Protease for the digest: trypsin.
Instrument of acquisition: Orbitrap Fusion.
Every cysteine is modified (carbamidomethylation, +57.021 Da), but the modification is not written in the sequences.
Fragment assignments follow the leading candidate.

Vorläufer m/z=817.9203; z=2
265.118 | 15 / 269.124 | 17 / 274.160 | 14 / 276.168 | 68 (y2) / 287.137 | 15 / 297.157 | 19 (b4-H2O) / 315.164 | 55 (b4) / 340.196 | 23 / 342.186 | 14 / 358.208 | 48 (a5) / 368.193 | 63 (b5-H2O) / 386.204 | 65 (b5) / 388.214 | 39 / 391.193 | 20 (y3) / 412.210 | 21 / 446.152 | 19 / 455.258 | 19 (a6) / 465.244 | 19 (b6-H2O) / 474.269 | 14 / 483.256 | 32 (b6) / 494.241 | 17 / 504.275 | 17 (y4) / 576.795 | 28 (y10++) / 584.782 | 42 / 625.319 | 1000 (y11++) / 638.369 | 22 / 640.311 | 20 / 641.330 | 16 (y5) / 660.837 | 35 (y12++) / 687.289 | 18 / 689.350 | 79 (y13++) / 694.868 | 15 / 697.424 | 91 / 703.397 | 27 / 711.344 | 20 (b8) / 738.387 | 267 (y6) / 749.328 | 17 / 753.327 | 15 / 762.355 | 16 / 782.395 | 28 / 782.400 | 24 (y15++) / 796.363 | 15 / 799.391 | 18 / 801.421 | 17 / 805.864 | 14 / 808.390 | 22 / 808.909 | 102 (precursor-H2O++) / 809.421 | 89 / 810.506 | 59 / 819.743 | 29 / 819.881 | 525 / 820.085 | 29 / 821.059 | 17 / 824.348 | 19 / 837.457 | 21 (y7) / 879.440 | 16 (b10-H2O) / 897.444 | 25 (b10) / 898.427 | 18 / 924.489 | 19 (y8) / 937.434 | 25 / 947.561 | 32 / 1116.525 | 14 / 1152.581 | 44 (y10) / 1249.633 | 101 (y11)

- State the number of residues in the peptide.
  It has 16 residues.

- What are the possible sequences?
  ASVGAPPMSVPHIDTR, firm